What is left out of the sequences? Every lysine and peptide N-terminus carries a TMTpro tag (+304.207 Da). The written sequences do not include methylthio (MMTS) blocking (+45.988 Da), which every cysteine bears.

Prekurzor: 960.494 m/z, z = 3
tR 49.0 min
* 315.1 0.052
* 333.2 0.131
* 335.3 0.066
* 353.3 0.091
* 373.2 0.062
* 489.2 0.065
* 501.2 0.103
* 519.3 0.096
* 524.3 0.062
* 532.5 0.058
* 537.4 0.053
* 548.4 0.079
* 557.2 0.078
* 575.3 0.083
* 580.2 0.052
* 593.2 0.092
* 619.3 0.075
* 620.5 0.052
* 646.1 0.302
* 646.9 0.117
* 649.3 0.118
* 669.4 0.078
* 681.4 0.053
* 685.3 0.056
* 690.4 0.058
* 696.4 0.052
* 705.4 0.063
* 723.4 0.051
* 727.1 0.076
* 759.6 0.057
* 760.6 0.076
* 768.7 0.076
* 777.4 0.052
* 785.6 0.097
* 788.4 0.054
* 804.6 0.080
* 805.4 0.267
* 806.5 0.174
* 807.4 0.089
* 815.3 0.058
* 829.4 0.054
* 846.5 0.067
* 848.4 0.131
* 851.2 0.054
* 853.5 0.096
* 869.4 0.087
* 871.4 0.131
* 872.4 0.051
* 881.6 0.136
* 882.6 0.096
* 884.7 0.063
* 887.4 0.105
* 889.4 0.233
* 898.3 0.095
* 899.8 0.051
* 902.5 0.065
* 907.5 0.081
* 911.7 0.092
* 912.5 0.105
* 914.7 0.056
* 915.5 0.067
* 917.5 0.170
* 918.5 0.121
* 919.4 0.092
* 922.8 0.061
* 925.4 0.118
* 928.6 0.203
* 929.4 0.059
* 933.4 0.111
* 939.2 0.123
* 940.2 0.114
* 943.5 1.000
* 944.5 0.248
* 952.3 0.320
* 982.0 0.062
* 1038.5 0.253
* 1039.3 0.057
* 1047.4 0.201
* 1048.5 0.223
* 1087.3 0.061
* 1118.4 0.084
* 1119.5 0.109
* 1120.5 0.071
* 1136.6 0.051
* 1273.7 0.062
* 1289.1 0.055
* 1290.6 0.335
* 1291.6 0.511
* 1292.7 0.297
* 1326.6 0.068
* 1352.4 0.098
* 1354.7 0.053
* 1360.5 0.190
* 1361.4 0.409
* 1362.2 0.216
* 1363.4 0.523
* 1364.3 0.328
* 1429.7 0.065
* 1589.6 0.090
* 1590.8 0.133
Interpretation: GQEADLEAGGEEVPEANGSAGKR [high, 90%]
Molecular formula: C107[13C]14H197N31[15N]4O45
Intensity explained: 26%
Source protein: Cell growth-regulating nucleolar protein (LYAR, Q9NX58)
Organism: Homo sapiens
Order taken from the database: G1-E3, D5-E7, G9-E11, E12-V13, P14-A16, N17-R23
Ion assignments:
| m/z | ion |
|---|---|
| 1290.6 | y10 |
| 646.1 | y10++ |
| 881.6 | y15++ |
| 619.3 | b3 +GQE |
| 690.4 | b4 +A |
| 1047.4 | b7 +DLE |
| 1118.4 | b8 +A |
| 1361.4 | b11 +GGE |
| 681.4 | b11++ |
| 1589.6 | b13 +EV |
| 943.5 | b16++ +PEA |
| 788.4 | b5-NH3 |
| 805.4 | b5 or y5-NH3 |
| 1362.2 | b11 isotope |

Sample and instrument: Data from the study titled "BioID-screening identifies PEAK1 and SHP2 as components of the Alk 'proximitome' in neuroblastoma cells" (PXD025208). The sample was obtained from Homo sapiens. Recorded for this sample: strain: neuroblastoma cell line expressing inducible ALK-BirA*; material: cells; extract: streptavidin pull-down of biotinylated proteins. Digestion of the proteins employed trypsin. For these measurements the instrument was Orbitrap Fusion Lumos and fragmentation was done by CID. MS2 resolution: low (0.5 m/z tolerance).